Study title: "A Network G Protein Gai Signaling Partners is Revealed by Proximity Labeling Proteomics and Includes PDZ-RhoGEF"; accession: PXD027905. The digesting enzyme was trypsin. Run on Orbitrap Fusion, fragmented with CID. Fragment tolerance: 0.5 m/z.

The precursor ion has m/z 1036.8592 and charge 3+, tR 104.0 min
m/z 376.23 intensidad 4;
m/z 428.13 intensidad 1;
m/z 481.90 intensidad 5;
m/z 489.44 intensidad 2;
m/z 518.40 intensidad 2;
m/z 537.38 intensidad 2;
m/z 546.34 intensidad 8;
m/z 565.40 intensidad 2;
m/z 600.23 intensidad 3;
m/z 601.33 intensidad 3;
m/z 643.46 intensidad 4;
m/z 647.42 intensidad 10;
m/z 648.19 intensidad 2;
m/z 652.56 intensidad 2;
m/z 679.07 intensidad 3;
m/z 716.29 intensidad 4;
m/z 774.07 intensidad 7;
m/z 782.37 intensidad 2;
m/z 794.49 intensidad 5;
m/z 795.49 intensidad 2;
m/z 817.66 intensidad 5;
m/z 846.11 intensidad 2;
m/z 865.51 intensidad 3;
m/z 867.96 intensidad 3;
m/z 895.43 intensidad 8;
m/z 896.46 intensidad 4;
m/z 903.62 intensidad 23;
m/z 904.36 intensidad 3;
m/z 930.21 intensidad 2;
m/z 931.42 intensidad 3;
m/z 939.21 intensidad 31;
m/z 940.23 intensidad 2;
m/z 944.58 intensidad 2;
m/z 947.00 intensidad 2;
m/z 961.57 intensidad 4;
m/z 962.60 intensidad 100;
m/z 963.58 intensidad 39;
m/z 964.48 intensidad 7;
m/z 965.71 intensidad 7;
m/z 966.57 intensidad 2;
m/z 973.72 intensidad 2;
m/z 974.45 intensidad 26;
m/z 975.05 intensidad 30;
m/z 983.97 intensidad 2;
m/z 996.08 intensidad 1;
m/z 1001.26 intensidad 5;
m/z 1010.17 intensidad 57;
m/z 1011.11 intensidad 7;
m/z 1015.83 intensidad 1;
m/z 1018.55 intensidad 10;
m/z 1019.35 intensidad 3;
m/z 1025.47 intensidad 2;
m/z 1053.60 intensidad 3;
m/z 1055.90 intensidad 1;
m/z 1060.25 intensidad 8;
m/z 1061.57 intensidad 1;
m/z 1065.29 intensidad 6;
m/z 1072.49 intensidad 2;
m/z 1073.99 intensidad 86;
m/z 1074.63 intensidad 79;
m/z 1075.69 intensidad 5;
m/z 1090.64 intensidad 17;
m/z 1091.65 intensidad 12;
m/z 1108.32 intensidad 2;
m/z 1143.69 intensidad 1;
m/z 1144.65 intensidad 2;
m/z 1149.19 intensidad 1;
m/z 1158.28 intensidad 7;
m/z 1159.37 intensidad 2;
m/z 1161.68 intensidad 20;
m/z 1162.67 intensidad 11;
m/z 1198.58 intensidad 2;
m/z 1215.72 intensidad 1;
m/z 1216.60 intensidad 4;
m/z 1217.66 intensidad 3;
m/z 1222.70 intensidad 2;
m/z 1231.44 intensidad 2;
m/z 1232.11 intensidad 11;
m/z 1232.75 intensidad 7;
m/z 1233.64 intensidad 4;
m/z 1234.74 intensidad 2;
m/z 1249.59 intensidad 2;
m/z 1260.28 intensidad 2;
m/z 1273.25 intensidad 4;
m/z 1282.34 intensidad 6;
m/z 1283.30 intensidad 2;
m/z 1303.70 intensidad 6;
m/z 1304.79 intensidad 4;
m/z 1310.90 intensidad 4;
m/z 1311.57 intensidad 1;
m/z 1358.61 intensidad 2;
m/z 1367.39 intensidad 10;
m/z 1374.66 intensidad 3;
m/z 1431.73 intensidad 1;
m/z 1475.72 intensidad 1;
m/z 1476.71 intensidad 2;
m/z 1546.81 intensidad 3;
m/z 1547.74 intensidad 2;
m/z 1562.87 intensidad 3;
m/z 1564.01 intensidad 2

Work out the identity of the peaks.
- 376.23: y1+ +K(tmt)
- 546.34: y3+ +GI
- 647.42: y4+ +T
- 794.49: y5+ +F
- 865.51: y6+ +A
- 962.60: y7+ +P
- 481.90: y7++
- 1090.64: y8+ +Q
- 1161.68: y9+ +A
- 1232.75: y10+ +A
- 1562.87: y14+
- 867.96: y16++ +GD
- 947.00: y18++ +SA
- 565.40: b3+ +(tmt)-VVH
- 895.43: b7+
- 1053.60: b9+ +AS
- 1216.60: b10+ +Y
- 1374.66: b12+ +SA
- 1546.81: b14+ +GD
- 939.21: b18++
- 974.45: b19++ +A
- 1010.17: b20++ +A
- 1073.99: b21++ +Q
- 1158.28: b23++ +PA
- 1367.39: b27++
- 1198.58: b10-H2O+
- 903.62: y17++ or b17++
- 795.49: y5+ 13C
- 896.46: b7+ 13C
- 963.58: y7+ 13C
- 1091.65: y8+ 13C
- 1162.67: y9+ 13C
- 1217.66: b10+ 13C
- 1233.64: y10+ 13C
- 1547.74: b14+ 13C
- 1564.01: y14+ 13C

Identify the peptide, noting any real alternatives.
  (tmt)-VVHASGDASYSAGDSGDAAAQPAFTGIK(tmt), 99%

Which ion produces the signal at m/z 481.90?
The peak at m/z 481.90 is the ion y7++, which here means the last 7 residues (PAFTGIK), charge 2+.

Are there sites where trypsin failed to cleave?
No missed sites.

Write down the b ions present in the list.
b3, b7, b9, b10, b12, b14, b18, b19, b20, b21, b23 and b27.

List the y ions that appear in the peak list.
y1, y3, y4, y5, y6, y7, y8, y9, y10, y14, y16 and y18.